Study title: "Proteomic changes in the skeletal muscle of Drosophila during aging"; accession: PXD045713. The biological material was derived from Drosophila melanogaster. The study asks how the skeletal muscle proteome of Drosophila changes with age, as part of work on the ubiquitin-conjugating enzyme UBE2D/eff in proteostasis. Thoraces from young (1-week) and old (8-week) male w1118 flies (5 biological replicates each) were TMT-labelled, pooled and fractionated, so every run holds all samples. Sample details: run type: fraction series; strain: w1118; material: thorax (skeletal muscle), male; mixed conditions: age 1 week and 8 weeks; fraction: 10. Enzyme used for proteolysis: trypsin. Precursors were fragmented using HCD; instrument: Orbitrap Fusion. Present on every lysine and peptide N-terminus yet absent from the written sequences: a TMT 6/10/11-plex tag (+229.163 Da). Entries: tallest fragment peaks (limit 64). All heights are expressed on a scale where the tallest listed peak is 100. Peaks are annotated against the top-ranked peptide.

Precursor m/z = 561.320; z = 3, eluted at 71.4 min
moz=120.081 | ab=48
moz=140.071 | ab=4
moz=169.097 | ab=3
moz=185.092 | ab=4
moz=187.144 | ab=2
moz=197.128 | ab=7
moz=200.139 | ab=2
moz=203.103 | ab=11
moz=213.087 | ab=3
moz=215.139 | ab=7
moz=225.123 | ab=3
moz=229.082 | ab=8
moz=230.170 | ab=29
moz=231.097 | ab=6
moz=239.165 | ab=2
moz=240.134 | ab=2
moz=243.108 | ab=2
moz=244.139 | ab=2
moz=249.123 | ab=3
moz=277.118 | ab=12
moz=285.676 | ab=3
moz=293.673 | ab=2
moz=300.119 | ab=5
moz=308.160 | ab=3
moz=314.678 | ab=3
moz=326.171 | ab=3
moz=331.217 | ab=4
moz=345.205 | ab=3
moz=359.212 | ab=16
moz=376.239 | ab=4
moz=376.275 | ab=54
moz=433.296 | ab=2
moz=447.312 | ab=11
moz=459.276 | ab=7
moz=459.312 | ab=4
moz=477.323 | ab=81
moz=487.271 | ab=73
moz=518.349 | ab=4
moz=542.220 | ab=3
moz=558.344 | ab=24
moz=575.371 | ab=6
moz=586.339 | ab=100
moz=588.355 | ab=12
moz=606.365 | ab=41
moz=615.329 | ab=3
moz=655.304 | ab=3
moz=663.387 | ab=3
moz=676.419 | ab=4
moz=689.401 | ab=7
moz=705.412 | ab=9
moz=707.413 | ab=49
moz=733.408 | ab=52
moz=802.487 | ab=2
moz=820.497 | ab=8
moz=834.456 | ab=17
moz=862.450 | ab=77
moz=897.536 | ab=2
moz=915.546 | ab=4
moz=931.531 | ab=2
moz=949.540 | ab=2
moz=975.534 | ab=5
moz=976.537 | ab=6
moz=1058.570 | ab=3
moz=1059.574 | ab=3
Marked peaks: b3 = 586.339, y2 = 477.323, b5 = 862.450, b2 = 487.271, y1 = 376.275, b4 = 733.408, y4 = 707.413, F immonium = 120.081, y3 = 606.365, tag ion = 230.170, a3 = 558.344, a5 = 834.456, b1 = 359.212, y3-H2O = 588.355, int(FE) = 277.118, int(TE-CO) = 203.103, a4 = 705.412, y5 = 820.497, y4-H2O = 689.401, int(IT) = 215.139, int(IT-H2O) = 197.128, a2 = 459.276, int(TE) = 231.097, b6 13C = 976.537, b6 = 975.534, y2-H2O = 459.312, a1 = 331.217, int(FE-CO) = 249.123, b7-H2O 13C = 1059.574, int(TE-H2O) = 213.087, b7-H2O = 1058.570, y4-H2O++ = 345.205, y6 = 949.540, int(IT-CO) = 187.144, y6-H2O = 931.531, y5-H2O = 802.487, y2++ = 239.165
Interpretation: EQVFEITETK
How sure: 99%
Elemental formula: C70[13C]8H126N14[15N]2O24 | Monoisotopic mass: 1680.9340 Da | Bond coverage: 9 of 9 | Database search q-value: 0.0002